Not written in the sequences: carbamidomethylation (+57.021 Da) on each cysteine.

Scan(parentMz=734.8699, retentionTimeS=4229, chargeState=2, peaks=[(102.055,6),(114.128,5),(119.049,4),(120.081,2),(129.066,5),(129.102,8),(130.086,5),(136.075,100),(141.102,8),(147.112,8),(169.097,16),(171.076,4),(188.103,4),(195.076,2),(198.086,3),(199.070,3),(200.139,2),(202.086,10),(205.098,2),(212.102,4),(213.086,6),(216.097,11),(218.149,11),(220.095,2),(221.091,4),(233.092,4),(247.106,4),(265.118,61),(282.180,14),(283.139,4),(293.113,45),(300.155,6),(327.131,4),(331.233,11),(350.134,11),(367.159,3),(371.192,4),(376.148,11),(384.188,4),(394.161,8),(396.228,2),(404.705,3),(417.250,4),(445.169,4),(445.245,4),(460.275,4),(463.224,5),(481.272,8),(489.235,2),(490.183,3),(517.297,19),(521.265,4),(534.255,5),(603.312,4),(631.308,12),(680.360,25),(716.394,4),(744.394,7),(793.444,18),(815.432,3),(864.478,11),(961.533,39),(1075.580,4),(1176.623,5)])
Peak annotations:
- y1 +K, 147.112
- y2 +A, 218.149
- y3 +L, 331.233
- y4 +E, 460.275
- y5 +G, 517.297
- y6 +Y, 680.360
- y7 +L, 793.444
- y8 +A, 864.478
- y9 +P, 961.533
- y9^2, 481.272
- y10 +N, 1075.580
- y11 +T, 1176.623
- b2 +YE, 293.113
- b3 +T, 394.161
- y1-H2O, 129.102
- y1-NH3, 130.086
- y2-H2O, 200.139
- b3-H2O, 376.148
- a2, 265.118
- internal PA-CO, 141.102
- internal PA, 169.097
- internal TN-CO, 188.103
- internal TN-H2O, 198.086
- internal NP, 212.102
- internal TN, 216.097
- internal YG, 221.091
- internal PAL, 282.180
- internal NPA, 283.139
- internal GEL, 300.155
- internal YGE, 350.134
- internal GELA, 371.192
- internal TNPA, 384.188
- internal PALY, 445.245
- internal PALYGE, 631.308
- imm(E), 102.055
- imm(Y), 136.075
Putative IDs:
* YETNPALYGELAK, 0.99
Modified residues: none; Formula: C67H101N15O22; Error: +0.5 ppm; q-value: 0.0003; Neutral mass: 1467.725 Da; Residues the ladder does not order: Y1-E2

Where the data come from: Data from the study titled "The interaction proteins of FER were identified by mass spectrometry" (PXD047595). Sample organism: Arabidopsis thaliana. Immunoprecipitation-mass spectrometry was used to identify proteins interacting with the receptor-like kinase FERONIA in Arabidopsis, using FER-GFP transgenic plants. A control pull-down was compared with FER-GFP pull-downs at 0 h and 6 h. Sample details: genotype: FER-GFP transgenic; treatment: FER-GFP pull-down. Cleaved with trypsin. Precursors were fragmented using HCD; instrument: Q Exactive Plus.